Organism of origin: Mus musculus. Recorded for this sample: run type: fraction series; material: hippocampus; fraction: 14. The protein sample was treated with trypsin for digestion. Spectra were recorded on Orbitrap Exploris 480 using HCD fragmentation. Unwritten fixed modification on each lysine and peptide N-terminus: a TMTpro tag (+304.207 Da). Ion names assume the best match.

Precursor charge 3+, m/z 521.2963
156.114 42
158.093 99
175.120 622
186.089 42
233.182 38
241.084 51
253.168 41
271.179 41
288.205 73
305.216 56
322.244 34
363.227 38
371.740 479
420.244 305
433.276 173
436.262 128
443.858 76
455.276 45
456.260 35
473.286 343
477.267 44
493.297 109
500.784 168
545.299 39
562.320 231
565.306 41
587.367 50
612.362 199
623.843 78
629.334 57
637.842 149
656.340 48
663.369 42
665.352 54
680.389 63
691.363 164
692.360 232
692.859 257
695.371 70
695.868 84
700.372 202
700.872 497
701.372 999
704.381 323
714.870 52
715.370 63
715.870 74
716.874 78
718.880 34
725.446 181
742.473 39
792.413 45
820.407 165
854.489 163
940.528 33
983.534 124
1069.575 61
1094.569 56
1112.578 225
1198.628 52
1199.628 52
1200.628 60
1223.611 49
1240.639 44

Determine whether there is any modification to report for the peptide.
Negative.

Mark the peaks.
[(158.093, "y1-NH3+"), (175.120, "y1+"), (186.089, "GQ internal"), (271.179, "y2-NH3+"), (288.205, "y2+"), (305.216, "cleaved tag"), (363.227, "y6-NH3++"), (371.740, "y6++"), (433.276, "b1+"), (436.262, "y7++"), (455.276, "y4-H2O+"), (456.260, "y4-NH3+"), (473.286, "y4+"), (500.784, "y8++"), (545.299, "b6++"), (562.320, "b2+"), (565.306, "y9++"), (612.362, "y5-NH3+"), (629.334, "b8-NH3++"), (637.842, "b8++"), (663.369, "a3+"), (691.363, "b3+"), (725.446, "y6-NH3+"), (742.473, "y6+"), (792.413, "a4+"), (820.407, "b4+"), (854.489, "y7-NH3+"), (983.534, "y8-NH3+"), (1112.578, "y9-NH3+")]

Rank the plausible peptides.
QEEELRGQIR [confident]

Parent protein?
GRIP1-associated protein 1 (Gripap1, Q8VD04), residues 448 to 457.

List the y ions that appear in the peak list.
y1, y2, y4, y6, y7, y8 and y9.

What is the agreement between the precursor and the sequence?
Error +8.1 ppm vs. calculated m/z 521.2921.